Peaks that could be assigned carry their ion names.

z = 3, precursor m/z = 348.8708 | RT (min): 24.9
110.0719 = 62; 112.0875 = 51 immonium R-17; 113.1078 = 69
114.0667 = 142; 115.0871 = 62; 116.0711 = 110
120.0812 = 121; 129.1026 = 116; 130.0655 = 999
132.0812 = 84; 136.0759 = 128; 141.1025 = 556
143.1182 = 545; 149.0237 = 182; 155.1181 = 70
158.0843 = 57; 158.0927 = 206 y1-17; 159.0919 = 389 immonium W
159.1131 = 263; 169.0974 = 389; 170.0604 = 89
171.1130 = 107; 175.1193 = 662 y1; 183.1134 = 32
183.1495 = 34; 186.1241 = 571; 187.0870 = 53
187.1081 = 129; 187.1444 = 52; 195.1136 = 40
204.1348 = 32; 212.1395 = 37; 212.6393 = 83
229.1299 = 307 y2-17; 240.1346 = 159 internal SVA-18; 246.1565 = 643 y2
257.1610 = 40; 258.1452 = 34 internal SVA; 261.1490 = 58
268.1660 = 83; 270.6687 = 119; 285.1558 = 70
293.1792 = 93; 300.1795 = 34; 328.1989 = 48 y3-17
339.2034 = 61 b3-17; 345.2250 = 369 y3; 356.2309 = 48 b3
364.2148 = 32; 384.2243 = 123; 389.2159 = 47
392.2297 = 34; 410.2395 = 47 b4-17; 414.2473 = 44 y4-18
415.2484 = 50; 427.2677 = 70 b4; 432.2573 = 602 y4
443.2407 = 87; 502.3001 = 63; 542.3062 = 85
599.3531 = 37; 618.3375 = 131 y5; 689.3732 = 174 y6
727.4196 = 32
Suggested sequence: (cam)-AVKAWSVAR - 60%; alternatively AVK(cam)AWSVAR - 30%
From protein: Albumin (ALB, P35747) | Taxon: Equus caballus | Measured neutral mass: 1043.591 Da

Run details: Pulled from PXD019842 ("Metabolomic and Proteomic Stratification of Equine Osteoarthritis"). The analysed material came from Equus caballus. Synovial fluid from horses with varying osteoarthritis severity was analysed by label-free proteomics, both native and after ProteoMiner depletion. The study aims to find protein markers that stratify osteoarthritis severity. Conditions of this sample: material: synovial fluid; extract: native (no depletion). The digesting enzyme was trypsin. Data acquired on Q Exactive.